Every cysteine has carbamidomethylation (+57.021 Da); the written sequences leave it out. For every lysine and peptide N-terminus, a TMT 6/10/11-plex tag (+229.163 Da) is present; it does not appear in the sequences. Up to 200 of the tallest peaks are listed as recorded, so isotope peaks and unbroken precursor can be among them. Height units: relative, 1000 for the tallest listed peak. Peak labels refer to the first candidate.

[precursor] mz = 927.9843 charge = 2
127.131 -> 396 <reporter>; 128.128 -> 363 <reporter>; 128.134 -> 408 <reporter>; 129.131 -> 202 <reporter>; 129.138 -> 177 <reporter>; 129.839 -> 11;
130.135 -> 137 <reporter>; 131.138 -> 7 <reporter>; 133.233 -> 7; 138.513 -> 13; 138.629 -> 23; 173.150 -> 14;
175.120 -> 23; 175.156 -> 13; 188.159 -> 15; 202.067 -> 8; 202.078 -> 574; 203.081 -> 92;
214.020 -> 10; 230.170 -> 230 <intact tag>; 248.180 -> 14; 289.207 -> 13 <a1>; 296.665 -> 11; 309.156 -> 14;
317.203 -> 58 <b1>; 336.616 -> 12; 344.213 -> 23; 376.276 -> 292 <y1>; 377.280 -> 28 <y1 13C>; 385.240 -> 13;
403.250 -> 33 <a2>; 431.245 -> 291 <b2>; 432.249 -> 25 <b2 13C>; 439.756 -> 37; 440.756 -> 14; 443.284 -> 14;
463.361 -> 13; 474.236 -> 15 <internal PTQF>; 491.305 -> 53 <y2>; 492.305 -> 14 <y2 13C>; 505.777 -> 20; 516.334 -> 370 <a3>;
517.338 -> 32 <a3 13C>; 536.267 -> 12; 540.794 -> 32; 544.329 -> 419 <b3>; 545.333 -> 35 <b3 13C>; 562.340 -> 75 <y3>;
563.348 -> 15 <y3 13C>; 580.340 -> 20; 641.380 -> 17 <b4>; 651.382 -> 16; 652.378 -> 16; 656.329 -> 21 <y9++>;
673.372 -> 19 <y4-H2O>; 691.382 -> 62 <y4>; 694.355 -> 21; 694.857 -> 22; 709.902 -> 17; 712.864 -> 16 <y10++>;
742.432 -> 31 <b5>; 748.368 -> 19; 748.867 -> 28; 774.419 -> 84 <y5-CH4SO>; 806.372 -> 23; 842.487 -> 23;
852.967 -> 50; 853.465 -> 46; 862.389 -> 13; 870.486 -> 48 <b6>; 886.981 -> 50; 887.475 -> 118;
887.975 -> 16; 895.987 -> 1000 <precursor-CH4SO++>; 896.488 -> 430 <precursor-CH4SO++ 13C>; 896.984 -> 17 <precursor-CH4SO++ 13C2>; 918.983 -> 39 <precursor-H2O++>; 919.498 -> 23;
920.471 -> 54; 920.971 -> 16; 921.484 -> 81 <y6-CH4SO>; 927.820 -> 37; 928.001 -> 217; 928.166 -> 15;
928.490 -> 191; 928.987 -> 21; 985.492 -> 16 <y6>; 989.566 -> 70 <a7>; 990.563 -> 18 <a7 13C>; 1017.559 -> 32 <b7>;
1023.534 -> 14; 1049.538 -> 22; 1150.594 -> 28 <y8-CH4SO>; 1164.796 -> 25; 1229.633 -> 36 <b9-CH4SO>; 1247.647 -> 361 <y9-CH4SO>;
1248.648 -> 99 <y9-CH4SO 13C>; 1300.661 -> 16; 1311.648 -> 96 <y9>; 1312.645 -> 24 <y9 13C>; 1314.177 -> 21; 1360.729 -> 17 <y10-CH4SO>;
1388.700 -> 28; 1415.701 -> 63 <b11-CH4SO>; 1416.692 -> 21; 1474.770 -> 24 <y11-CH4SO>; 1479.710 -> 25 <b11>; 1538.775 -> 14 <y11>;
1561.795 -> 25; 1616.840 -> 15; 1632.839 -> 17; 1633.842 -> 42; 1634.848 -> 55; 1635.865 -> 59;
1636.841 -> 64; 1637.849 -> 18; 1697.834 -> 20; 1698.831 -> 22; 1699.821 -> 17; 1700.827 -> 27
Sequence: SNIPTQFM(ox)EADK, almost certain
Elemental formula: C75[13C]8H133N17[15N]2O26S | Calculated monoisotopic mass: 1853.9599 Da | Matched intensity: 71% | Cleavages seen: 11 of 11 | Source protein: Uncharacterized protein (EU348_19125, A0A411DS15) | Position in protein: 406-417 | Observed mass: 1853.954 Da

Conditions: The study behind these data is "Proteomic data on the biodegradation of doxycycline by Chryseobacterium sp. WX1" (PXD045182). Origin (species): Chryseobacterium sp. P567. Conditions of this sample: strain: WX1; material: cells; time: 24 h; medium: doxycycline degradation medium. The sample was digested using trypsin. Acquired on Orbitrap Exploris 480 with HCD.